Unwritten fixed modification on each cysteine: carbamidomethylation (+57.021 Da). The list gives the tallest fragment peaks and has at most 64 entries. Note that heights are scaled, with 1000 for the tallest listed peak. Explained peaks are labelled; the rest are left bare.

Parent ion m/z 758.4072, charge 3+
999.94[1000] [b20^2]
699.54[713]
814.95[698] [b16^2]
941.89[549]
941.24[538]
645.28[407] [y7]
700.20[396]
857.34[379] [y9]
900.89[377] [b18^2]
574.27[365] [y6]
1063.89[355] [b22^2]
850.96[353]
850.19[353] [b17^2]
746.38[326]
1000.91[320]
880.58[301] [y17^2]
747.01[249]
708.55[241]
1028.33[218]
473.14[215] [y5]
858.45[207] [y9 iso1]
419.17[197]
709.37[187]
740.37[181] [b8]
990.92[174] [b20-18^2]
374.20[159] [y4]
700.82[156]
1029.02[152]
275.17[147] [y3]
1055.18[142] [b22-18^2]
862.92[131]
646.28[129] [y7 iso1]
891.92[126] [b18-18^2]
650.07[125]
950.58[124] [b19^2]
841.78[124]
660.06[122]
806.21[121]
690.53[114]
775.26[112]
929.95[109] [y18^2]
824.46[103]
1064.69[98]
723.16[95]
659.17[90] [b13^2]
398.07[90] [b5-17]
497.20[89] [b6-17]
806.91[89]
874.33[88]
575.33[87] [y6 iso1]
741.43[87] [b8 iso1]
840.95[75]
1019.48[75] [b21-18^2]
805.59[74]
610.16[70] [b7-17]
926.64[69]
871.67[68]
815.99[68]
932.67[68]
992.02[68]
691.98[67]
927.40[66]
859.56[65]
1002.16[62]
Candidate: QASGAVLLDMDDTVVLATVVGAK
Match confidence: 90%
Modified residues: none; Elemental formula: C98H169N25O34S; Mass error: +0.6 ppm; Explained intensity: 49%; Bonds covered: 11 of 22; Source protein: Polyribonucleotide nucleotidyltransferase (pnp, B2U7R6); Protein positions: 28-50; Order taken from the database: Q1-A5, D9-T13, V15-L16, G21-A22

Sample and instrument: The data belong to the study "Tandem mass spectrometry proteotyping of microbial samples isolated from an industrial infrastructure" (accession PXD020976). Proteolysis was carried out with trypsin. Instrument | LTQ Orbitrap. The fragment scans are low resolution (about ±0.5 m/z).